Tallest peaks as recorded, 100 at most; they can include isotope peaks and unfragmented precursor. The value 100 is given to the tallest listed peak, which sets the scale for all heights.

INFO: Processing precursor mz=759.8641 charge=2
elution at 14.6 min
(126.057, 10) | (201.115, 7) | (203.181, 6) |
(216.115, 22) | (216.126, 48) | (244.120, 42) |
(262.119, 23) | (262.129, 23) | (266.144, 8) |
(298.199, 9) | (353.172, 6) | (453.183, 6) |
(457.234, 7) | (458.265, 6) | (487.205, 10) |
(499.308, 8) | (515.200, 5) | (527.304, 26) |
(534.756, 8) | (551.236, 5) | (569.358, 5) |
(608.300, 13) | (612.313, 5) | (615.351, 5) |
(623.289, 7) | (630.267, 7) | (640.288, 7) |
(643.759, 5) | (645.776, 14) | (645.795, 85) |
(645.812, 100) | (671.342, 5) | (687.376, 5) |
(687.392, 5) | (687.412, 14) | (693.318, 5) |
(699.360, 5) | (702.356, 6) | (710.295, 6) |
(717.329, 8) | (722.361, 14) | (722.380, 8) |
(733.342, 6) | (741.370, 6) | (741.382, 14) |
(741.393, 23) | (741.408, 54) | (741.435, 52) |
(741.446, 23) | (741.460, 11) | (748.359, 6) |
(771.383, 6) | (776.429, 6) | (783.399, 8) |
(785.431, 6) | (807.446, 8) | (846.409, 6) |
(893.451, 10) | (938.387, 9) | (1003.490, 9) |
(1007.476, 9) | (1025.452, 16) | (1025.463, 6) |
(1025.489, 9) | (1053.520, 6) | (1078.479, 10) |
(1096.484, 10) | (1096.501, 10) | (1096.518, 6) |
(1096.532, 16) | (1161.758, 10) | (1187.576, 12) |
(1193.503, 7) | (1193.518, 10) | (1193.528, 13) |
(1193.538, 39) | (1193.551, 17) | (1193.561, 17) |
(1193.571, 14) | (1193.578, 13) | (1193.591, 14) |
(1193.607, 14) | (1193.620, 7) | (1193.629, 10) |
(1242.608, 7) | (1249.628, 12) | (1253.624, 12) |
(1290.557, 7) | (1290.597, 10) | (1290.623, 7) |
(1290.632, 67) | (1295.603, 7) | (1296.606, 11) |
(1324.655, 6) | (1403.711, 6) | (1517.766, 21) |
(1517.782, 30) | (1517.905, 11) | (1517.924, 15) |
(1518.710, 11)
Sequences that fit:
  DLPPASSEARNSAFG - probable, 90%
Precursor mass error: +1.7 ppm
Intensity explained: 16%
Cleavages seen: 7 of 14
Species: Homo sapiens
Observed mass: 1517.714 Da
Order not fixed by the main ion series: S6-E8, A9-A13, F14-G15
Fragment assignments: y7 722.361 | y10 +SSE 1025.463 | y11 +A 1096.501 | y12 +P 1193.551 | y13 +P 1290.597 | y13^2+ 645.812 | y14 +L 1403.711 | y14^2+ 702.356 | b13 1296.606 | y7-17^2+ 353.172 | y11-18 1078.479 | b10-17 1007.476 | b13-17^2+ 640.288 | precursor 1518.710

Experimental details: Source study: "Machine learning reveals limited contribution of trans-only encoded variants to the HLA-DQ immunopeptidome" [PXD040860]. Source species: Homo sapiens. The sample: run type: fraction series; strain: IHW09052; material: HLA-homozygous B lymphoblastoid cells; medium: RPMI with 15% fetal bovine serum and sodium pyruvate; extract: HLA-DQ-bound peptides (SPVL3 antibody affinity eluate); fraction: RP-HPLC fraction 19. No protease digestion was performed before the peptides were measured. Acquisition was done on TripleTOF 5600.